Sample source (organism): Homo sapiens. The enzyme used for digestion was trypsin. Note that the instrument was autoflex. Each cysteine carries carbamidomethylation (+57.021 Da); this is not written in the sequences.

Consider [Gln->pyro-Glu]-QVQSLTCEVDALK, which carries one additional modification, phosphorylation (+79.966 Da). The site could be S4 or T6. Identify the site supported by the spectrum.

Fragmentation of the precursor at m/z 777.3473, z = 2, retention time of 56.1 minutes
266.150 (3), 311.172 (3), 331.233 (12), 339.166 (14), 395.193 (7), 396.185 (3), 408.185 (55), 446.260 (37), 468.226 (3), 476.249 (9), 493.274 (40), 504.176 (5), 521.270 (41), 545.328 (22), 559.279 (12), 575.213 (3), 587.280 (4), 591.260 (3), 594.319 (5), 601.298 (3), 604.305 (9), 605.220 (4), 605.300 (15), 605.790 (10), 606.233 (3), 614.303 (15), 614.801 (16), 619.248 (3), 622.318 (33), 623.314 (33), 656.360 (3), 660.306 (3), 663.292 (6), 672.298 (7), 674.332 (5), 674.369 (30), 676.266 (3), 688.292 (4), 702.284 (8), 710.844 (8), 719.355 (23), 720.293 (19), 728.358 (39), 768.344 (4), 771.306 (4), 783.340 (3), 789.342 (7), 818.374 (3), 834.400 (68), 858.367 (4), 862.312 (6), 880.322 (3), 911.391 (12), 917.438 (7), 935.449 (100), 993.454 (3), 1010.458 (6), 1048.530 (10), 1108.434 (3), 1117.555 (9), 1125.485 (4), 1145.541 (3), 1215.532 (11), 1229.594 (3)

Modification at S4 explains y8^2 at 468.226, y8 at 935.449 and y9 at 1048.530; modification at T6 does not. The site turns out to be S4: [Gln->pyro-Glu]-QVQS[Phospho]LTCEVDALK.

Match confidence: 0.99
Marked peaks: 311.172: a3; 331.233: y3; 339.166: b3; 408.185: b4-H3PO4; 446.260: y4; 468.226: y8^2; 504.176: int(CEVD); 521.270: b5-H3PO4; 545.328: y5; 559.279: y10-H3PO4^2; 619.248: b5; 622.318: b6-H3PO4; 623.314: y11-H3PO4^2; 656.360: y6-H2O; 663.292: y11-H2O^2; 672.298: y11^2; 674.369: y6; 702.284: b6-H2O; 720.293: b6; 728.358: precursor-H3PO4^2; 768.344: precursor-H2O^2; 834.400: y7; 862.312: b7-H2O; 880.322: b7; 911.391: b8-H3PO4; 917.438: y8-H2O; 935.449: y8; 1010.458: b9-H3PO4; 1048.530: y9; 1108.434: b9; 1117.555: y10-H3PO4; 1125.485: b10-H3PO4; 1215.532: y10